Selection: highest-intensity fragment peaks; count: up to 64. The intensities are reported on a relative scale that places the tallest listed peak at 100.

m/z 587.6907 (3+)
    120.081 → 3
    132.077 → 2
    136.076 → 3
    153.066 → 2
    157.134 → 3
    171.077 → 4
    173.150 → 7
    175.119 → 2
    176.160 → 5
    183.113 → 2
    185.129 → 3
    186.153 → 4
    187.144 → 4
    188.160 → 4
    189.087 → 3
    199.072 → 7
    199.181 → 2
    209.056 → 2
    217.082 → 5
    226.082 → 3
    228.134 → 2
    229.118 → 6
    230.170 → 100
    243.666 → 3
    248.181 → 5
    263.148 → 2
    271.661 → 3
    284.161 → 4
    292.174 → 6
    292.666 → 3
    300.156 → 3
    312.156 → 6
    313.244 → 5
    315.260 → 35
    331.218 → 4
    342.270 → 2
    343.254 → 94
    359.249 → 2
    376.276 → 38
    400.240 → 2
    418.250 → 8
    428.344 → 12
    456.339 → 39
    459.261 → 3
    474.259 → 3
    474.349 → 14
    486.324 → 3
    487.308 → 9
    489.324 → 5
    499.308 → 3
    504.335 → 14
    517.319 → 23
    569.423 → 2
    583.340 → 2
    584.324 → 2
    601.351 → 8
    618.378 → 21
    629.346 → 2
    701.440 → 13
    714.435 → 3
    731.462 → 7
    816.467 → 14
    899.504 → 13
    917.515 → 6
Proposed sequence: (tmt)-TSVAIDTIINQK(tmt)
Reliability: 0.99
PTMs: a TMT 6/10/11-plex tag on the N-terminus and a TMT 6/10/11-plex tag on K12
Error: +3.0 ppm
Matched intensity: 48%
Bonds covered: 10 of 11
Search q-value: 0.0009
Protein: ATP synthase subunit alpha, chloroplastic (atpA, Q4G397)
Residues the ladder does not order: A4-I5
Assignments: 230.170 [cleaved tag] | 300.156 [AID internal] | 331.218 [b1] | 359.249 [y1-NH3] | 376.276 [y1] | 400.240 [b2-H2O] | 418.250 [b2] | 486.324 [y2-H2O] | 487.308 [y2-NH3] | 489.324 [a3] | 499.308 [b3-H2O] | 504.335 [y2] | 517.319 [b3] | 601.351 [y3-NH3] | 618.378 [y3] | 701.440 [b5] | 714.435 [y4-NH3] | 731.462 [y4] | 816.467 [b6] | 899.504 [b7-H2O] | 917.515 [b7]

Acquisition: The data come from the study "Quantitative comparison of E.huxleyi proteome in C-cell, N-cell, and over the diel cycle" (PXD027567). Taxonomy: Emiliania huxleyi. Digestion was done with trypsin. Instrument: Q Exactive HF; fragmentation: HCD.